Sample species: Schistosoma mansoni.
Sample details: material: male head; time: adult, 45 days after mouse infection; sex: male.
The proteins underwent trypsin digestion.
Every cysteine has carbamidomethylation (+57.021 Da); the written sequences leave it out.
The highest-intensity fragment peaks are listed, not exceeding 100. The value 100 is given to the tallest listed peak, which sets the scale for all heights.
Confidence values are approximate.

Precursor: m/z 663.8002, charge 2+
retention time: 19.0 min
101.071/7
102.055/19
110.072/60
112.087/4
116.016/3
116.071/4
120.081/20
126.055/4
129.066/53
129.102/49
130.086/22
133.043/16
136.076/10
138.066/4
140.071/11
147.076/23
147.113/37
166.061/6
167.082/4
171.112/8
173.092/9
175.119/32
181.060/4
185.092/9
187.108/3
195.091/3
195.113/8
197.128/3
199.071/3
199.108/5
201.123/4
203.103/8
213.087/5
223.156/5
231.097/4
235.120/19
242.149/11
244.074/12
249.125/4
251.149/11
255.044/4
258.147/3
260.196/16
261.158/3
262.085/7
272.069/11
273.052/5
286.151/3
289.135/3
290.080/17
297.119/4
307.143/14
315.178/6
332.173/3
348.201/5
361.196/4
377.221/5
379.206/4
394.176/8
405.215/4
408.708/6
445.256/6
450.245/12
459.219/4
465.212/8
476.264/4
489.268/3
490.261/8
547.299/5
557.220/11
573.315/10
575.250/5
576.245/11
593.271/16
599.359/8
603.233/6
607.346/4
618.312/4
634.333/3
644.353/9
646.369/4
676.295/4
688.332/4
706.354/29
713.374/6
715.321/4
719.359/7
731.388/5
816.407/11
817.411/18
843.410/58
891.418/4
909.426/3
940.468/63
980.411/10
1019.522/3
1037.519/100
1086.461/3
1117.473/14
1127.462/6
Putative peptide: ECPPHLQASCK (0.99)
Modifications: only the fixed ones | Chemical formula: C54H87N17O18S2 | Mass error: +0.2 ppm | Matched intensity: 59% | Taxon: Schistosoma mansoni | Order taken from the database: E1-C2
Matched peaks: 101.07 [immonium Q], 102.06 [a1], 110.07 [immonium H], 129.10 [y1-18], 130.09 [y1-17], 133.04 [immonium C(cam)], 147.11 [y1], 195.11 [PP internal], 223.16 [HL-28 internal], 235.12 [PH internal], 242.15 [LQ internal], 251.15 [HL internal], 262.09 [a2], 272.07 [b2-18], 289.14 [y2-18], 290.08 [b2], 307.14 [y2], 332.17 [PPH internal], 348.20 [PHL internal], 379.21 [HLQ internal], 394.18 [y3], 445.26 [PPHL internal], 450.25 [HLQA internal], 465.21 [y4], 476.26 [PHLQ internal], 547.30 [PHLQA internal], 573.32 [PPHLQ internal], 576.25 [y5-17], 593.27 [y5], 603.23 [b5-18], 634.33 [PHLQAS internal], 644.35 [PPHLQA internal], 706.35 [y6], 843.41 [y7], 940.47 [y8], 1037.52 [y9]